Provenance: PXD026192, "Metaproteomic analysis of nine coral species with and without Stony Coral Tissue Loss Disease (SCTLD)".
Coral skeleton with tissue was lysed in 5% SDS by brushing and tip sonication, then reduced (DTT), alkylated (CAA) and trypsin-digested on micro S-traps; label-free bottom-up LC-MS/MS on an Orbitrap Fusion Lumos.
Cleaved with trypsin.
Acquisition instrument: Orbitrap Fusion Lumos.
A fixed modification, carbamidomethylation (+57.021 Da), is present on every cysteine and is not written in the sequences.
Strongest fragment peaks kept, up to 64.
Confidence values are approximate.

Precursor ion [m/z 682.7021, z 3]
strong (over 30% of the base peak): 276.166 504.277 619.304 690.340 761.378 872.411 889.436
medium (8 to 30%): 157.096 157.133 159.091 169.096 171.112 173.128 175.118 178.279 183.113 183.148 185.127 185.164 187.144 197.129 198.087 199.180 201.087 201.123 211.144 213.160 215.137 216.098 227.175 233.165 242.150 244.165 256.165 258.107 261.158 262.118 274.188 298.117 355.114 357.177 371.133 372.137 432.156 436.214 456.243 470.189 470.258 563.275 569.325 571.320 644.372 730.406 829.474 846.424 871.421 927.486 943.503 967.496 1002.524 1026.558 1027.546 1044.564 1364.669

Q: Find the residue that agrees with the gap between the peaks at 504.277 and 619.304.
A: The distance between the peaks is 115.027, which fits the residue mass of aspartate (D), 115.027.

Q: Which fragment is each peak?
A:
175.118,y1
276.166,y2
504.277,y4
619.304,y5
690.340,y6
761.378,y7
889.436,y8
1002.524,y9
1364.669,y12
157.096,b2
256.165,b3
456.243,b5
569.325,b6
829.474,b8
1044.564,b10
871.421,y8-H2O
872.411,y8-NH3
436.214,y8-H2O++
1026.558,b10-H2O
1027.546,b10-NH3
171.112,internal VA
187.144,internal TI-CO
197.129,internal TI-H2O
198.087,internal NT-H2O
199.180,internal LL-CO
201.087,internal AE
215.137,internal TI
216.098,internal NT
227.175,internal LL
233.165,internal LF-CO
242.150,internal IQ
258.107,internal AAD
261.158,internal LF
262.118,internal FN
357.177,internal GVAE

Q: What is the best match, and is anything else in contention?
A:
1) VGVAELLFNTIQAADIDTR (prob. 0.99)

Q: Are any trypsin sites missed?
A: No site was missed.